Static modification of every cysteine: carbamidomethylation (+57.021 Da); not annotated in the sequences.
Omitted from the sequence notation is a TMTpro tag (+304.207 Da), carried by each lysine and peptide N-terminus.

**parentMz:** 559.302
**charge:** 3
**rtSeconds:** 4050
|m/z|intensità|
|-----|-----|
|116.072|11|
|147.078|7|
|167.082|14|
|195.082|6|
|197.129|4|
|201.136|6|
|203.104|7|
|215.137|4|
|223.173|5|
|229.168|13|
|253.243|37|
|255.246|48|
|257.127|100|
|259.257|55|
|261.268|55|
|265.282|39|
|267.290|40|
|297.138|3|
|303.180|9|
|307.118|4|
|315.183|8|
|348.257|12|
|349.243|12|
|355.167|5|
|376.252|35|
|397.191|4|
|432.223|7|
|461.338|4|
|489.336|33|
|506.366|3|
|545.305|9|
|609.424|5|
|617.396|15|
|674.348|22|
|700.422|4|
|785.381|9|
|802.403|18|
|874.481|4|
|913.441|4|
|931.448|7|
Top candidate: ALQQEQEIEQR - confident, 99%
Modified residues: only the fixed ones
Chemical formula: C64[13C]7H119N19[15N]2O25
Theoretical neutral mass: 1674.8862 Da
Stretches of unproven order: Q10-R11
Interpreted peaks: 303.180 -> y2, 348.257 -> a1, 376.252 -> b1, 432.223 -> y3, 461.338 -> a2, 489.336 -> b2, 545.305 -> y4, 617.396 -> b3, 674.348 -> y5, 785.381 -> y6-17, 802.403 -> y6, 913.441 -> y7-18, 931.448 -> y7

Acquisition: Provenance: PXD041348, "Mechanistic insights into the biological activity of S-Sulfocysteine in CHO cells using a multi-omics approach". Sample: Cricetulus griseus. Sample details: run type: fraction series; strain: CHO-K1 GS; material: cells; extract: tryptic peptides, high pH reversed-phase fraction; fraction: fraction 1. Digest: trypsin. MS instrument: timsTOF Pro.